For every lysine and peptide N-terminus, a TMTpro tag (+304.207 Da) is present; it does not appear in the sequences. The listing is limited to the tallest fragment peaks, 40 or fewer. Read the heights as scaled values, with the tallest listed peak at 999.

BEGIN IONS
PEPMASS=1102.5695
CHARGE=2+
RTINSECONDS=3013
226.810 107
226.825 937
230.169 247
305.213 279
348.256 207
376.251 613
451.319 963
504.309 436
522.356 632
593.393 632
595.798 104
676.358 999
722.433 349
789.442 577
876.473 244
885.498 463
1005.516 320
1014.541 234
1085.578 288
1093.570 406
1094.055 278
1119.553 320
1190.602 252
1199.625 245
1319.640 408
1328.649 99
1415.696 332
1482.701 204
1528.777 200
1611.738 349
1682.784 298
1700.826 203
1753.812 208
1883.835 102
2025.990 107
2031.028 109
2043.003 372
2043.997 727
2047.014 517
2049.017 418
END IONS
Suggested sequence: AQGDISENAEYEAAK
Posterior probability: 99%
Mods: only the fixed ones | Matched intensity: 74% | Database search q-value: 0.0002 | From protein: Transcription elongation factor GreA (greA, Q6ML22) | Location: 43-57 | Observed mass: 2203.124 Da
Interpreted peaks: [(305.213, "tag ion"), (348.256, "a1+"), (376.251, "b1+"), (451.319, "y1+"), (504.309, "b2+"), (522.356, "y2+"), (593.393, "y3+"), (676.358, "b4+"), (722.433, "y4+"), (789.442, "b5+"), (876.473, "b6+"), (885.498, "y5+"), (1005.516, "b7+"), (1014.541, "y6+"), (1085.578, "y7+"), (1093.570, "precursor-H2O++"), (1094.055, "precursor-NH3++"), (1119.553, "b8+"), (1190.602, "b9+"), (1199.625, "y8+"), (1319.640, "b10+"), (1415.696, "y10+"), (1482.701, "b11+"), (1528.777, "y11+"), (1611.738, "b12+"), (1682.784, "b13+"), (1700.826, "y13+"), (1753.812, "b14+")]

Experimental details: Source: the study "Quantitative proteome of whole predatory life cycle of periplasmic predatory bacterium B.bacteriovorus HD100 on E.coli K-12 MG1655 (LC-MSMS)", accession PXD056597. Organism of origin: Bdellovibrio bacteriovorus HD100. Sample details: strain: HD100 and K-12 MG1655; material: cell pellet; genotype: wild type; medium: Ca/HEPES buffer. The digesting enzyme was trypsin. The data come from Orbitrap Fusion Lumos.